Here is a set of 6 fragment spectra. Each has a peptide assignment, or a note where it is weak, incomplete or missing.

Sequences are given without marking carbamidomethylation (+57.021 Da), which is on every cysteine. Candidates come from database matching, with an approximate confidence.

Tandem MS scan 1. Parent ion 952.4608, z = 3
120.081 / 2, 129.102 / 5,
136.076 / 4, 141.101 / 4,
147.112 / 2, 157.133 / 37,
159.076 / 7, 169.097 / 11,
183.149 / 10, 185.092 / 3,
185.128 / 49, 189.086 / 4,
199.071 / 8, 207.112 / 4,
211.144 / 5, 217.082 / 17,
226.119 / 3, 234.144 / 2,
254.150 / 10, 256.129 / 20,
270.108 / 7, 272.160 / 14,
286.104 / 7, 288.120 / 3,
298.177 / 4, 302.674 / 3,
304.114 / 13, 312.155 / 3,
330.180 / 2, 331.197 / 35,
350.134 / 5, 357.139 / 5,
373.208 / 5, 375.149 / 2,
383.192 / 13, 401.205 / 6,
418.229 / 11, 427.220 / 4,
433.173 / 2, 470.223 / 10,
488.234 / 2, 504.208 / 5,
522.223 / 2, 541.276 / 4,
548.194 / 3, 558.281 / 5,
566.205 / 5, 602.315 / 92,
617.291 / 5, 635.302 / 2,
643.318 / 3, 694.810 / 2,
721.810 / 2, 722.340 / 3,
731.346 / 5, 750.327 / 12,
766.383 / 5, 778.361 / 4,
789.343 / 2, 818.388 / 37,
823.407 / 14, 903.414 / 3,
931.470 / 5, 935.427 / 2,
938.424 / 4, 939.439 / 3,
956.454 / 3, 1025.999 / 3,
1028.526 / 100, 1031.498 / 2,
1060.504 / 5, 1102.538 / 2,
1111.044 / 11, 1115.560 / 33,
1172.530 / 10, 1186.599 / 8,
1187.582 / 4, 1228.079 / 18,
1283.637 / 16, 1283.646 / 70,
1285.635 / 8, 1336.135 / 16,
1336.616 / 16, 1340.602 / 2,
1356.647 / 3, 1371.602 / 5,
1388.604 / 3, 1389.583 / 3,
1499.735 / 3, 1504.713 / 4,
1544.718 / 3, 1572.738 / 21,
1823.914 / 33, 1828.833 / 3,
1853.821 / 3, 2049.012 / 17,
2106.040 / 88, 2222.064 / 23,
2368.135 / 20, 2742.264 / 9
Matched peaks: none made
Best candidate: unassigned
Measured neutral mass: 2854.361 Da

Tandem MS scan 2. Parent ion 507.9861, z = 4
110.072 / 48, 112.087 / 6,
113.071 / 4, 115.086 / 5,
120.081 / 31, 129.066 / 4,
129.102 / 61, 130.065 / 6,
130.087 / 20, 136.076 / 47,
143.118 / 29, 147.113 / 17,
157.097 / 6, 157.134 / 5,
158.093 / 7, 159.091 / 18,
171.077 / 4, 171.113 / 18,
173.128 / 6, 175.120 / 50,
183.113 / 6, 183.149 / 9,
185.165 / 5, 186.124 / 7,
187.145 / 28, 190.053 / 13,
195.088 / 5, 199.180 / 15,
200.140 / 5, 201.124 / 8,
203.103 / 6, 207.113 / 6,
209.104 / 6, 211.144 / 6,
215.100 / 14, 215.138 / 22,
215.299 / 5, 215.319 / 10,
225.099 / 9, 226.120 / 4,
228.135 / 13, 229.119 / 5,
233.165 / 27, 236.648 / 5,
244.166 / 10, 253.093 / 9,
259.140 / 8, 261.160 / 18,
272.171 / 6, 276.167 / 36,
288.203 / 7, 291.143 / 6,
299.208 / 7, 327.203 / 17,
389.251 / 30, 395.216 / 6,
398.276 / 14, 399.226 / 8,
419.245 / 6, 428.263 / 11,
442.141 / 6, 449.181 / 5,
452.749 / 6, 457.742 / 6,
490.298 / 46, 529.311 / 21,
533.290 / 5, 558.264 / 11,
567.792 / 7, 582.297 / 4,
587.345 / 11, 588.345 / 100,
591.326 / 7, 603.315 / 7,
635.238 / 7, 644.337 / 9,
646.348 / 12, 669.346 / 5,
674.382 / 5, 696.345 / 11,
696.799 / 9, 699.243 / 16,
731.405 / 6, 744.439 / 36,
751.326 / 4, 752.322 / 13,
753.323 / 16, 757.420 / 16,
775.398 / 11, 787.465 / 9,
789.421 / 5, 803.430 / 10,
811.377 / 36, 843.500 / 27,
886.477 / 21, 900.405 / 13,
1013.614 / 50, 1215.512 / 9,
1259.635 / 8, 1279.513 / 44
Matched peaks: 175.120 -> y1 +R | 276.167 -> y2 +T | 389.251 -> y3 +I | 490.298 -> y4 +T | 1259.635 -> y10 | 190.053 -> b1 +(ac)-M(ox) | 442.141 -> b3 +DH | 699.243 -> b6 +AAD | 1279.513 -> b11 | 696.799 -> b12++ +L | 158.093 -> y1-NH3 | 259.140 -> y2-NH3 | 186.124 -> y3-H2O++ | 236.648 -> y4-H2O++ | 449.181 -> b4-CH4SO | 635.238 -> b6-CH4SO | 1215.512 -> b11-CH4SO | 395.216 -> internal HRT | 110.072 -> imm H | 112.087 -> imm R-NH3
Best candidate: (ac)-M(ox)DHAADAHRTDLM(ox)TITR
Match confidence: very high, 99%
Formula: C81H133N27O30S2
Calculated mass: 2027.9153 Da
Taxon: Brachypodium distachyon
Measured neutral mass: 2027.915 Da
Order not fixed by the main ion series: D2-H3, A4-D6, H8-D11

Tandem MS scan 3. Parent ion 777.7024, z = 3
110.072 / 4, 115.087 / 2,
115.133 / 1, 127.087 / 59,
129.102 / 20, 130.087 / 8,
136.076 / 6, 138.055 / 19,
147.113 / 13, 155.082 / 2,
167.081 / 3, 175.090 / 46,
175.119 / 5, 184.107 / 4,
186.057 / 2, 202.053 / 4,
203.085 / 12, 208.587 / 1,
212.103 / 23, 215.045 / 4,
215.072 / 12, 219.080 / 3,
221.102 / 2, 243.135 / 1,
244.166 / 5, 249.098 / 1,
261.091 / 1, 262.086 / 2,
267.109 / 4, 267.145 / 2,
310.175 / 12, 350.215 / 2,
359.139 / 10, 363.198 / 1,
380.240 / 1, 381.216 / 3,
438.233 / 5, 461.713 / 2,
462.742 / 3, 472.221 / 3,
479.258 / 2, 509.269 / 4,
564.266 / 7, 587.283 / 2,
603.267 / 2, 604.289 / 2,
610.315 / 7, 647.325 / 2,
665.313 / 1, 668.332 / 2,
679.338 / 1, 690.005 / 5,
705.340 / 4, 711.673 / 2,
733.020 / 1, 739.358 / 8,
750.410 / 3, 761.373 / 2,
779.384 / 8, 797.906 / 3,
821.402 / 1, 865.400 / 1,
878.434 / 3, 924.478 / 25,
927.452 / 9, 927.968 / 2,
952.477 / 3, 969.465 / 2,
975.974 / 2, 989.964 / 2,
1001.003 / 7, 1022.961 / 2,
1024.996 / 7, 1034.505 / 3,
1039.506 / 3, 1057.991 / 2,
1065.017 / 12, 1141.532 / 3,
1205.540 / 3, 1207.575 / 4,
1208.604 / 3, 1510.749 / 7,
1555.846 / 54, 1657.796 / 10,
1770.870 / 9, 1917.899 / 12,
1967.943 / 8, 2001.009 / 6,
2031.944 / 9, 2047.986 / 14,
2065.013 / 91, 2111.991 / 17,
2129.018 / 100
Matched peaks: 147.113 -> y1 +K | 310.175 -> y2 +Y | 381.216 -> y3 +A | 438.233 -> y4 +G | 509.269 -> y5 +A | 610.315 -> y6 +T | 739.358 -> y7 +E | 924.478 -> y9 +GK | 462.742 -> y9++ | 1039.506 -> y10 +D | 1207.575 -> y12 +PA | 604.289 -> y12++ | 1510.749 -> y14 +FR | 1657.796 -> y15 +M(ox) | 1770.870 -> y16 +L | 1917.899 -> y17 +M(ox) | 2031.944 -> y18 +N | 2129.018 -> y19 +P | 1065.017 -> y19++ | 203.085 -> b2 +AM | 129.102 -> y1-H2O | 130.087 -> y1-NH3 | 2065.013 -> y19-CH4SO | 2111.991 -> y19-NH3 | 175.090 -> a2 | 184.107 -> internal PN-CO | 212.103 -> internal PN | 262.086 -> internal NM(ox) | 359.139 -> internal PNM(ox) | 472.221 -> internal PNM(ox)L | 136.076 -> imm Y
Best candidate: AMPNM(ox)LM(ox)FRPADGKETAGAYK
Match confidence: high, 95%
Formula: C100H159N27O31S3
Calculated mass: 2330.0857 Da
Taxon: Brachypodium distachyon
Measured neutral mass: 2330.085 Da
Order not fixed by the main ion series: A1-M2, F8-R9, P10-A11, G13-K14

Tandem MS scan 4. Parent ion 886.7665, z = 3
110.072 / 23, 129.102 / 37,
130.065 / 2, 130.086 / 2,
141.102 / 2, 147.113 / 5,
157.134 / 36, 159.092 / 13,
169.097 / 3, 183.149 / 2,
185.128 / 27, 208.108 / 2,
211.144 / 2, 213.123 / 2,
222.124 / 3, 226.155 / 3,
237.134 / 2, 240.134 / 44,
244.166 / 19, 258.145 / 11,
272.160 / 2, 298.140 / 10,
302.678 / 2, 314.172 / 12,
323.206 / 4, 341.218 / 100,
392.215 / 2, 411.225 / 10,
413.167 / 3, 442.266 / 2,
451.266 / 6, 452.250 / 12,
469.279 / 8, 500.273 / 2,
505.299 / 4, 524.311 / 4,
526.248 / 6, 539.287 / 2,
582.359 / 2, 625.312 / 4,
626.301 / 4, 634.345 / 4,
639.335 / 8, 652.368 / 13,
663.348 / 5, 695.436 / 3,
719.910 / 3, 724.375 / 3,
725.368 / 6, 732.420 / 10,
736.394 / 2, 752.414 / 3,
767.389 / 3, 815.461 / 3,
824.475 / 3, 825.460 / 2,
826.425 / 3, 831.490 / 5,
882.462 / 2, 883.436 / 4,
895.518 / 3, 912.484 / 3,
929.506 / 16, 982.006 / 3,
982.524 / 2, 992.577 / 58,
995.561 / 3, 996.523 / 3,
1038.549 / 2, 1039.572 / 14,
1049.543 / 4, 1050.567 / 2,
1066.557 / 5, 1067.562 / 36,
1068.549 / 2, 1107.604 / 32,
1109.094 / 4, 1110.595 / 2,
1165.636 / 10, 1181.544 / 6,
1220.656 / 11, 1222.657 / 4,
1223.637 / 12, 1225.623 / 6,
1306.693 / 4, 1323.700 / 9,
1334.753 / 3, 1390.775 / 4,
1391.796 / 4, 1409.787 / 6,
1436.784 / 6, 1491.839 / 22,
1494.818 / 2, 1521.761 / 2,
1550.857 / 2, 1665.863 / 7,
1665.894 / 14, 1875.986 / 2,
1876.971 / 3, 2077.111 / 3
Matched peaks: 147.113 -> y1 +K | 392.215 -> y4 +GST | 505.299 -> y5 +L | 732.420 -> y8 +GAV | 831.490 -> y9 +V | 1181.544 -> b11 | 129.102 -> y1-H2O | 130.086 -> y1-NH3 | 258.145 -> a3 | 110.072 -> imm H
Best candidate: DAVTHLTDAQEWAGGGSMVGAVLGSTK
Match confidence: low, 60%
Not ruled out: none of these [low, 40%]
Measured neutral mass: 2657.278 Da

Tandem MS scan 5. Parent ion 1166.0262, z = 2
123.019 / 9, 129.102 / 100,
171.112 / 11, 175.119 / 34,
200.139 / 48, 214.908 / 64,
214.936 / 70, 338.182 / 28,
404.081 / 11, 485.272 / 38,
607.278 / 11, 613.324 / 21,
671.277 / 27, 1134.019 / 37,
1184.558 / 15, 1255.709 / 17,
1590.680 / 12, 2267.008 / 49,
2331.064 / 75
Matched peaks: 175.119 -> y1 +R | 338.182 -> y2 +Y | 671.277 -> y5 +GM(ox)E | 1184.558 -> y10 | 171.112 -> b2 +GL | 485.272 -> b5 +AKD | 613.324 -> b7 +GA | 607.278 -> y5-CH4SO | 1134.019 -> p-CH4SO++
Best candidate: GLAKDGAEM(ox)EEGTLEIGM(ox)EYR
Match confidence: high, 90%
Formula: C96H155N25O38S2
Calculated mass: 2330.0406 Da
Taxon: Brachypodium distachyon
Measured neutral mass: 2330.038 Da
Order not fixed by the main ion series: G1-L2, A3-D5, G6-A7, E8-E11, G12-I16, G17-E19

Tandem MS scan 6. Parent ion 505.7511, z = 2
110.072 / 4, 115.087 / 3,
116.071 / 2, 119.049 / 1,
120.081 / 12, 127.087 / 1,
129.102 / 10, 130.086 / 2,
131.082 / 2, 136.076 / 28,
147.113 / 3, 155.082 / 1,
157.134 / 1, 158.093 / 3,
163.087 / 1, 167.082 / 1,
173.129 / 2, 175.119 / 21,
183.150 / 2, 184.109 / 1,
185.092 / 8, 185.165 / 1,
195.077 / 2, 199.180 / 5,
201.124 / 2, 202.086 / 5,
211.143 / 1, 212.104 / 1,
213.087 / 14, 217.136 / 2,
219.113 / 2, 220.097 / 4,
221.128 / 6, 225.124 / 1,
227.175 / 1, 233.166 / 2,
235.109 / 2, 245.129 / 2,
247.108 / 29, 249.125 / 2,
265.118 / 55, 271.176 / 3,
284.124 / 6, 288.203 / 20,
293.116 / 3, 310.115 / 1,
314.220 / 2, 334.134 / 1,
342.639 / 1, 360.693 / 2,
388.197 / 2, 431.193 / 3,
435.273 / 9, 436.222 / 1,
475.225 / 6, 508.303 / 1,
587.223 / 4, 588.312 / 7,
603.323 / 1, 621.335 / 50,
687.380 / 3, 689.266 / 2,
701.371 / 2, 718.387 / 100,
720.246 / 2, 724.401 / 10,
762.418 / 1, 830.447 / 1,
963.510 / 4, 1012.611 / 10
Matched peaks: 175.119 -> y1 +R | 288.203 -> y2 +I | 435.273 -> y3 +F | 621.335 -> y5 +DA | 718.387 -> y6 +P | 293.116 -> b2 +EY | 158.093 -> y1-NH3 | 271.176 -> y2-NH3 | 603.323 -> y5-H2O | 265.118 -> a2 | 185.092 -> internal PD-CO | 213.087 -> internal PD | 219.113 -> internal AF | 284.124 -> internal PDA | 431.193 -> internal PDAF | 120.081 -> imm F | 136.076 -> imm Y
Best candidate: EYPDAFIR
Match confidence: moderate, 70%
Not ruled out: none of these [very low, 30%]
Measured neutral mass: 1009.488 Da

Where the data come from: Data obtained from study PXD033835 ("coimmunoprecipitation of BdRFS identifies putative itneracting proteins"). This one is from Brachypodium distachyon. Digestion of the proteins employed trypsin. The spectra were recorded on Q Exactive HF. The software merged each recognised isotope cluster into one peak at charge 1.